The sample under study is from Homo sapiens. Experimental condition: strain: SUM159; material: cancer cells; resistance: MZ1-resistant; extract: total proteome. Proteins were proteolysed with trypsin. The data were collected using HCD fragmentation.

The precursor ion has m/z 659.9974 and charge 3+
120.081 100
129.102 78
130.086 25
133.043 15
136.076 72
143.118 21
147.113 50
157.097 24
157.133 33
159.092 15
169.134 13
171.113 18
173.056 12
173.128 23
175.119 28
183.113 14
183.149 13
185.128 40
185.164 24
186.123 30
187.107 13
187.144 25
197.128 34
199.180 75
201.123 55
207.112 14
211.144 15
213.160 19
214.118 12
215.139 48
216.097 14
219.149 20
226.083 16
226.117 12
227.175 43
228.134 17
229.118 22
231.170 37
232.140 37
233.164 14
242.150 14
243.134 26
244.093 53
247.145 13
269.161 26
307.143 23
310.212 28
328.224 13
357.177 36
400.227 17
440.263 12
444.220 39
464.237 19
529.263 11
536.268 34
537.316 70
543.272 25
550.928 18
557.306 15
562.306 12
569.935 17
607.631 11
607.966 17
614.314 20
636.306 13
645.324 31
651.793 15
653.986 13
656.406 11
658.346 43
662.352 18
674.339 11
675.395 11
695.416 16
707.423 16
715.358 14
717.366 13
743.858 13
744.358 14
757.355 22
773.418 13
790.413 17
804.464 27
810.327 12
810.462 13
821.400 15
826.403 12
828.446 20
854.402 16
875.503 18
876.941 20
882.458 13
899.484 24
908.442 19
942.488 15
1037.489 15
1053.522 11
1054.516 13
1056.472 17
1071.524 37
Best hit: QLSAQGQM(+15.99)TQLC(+57.02)ELINK - tentative, 45%; else LENGEIETIARFGSGPC(+57.02)K - doubtful, 5%
Peaks accounted for, taking the likeliest candidate: y1-H2O at 129.102, y1 at 147.113, y1-NH3 at 130.086, b4 at 400.227, C(cam) immonium at 133.043, b2 at 242.150, parent-H2O+++ at 653.986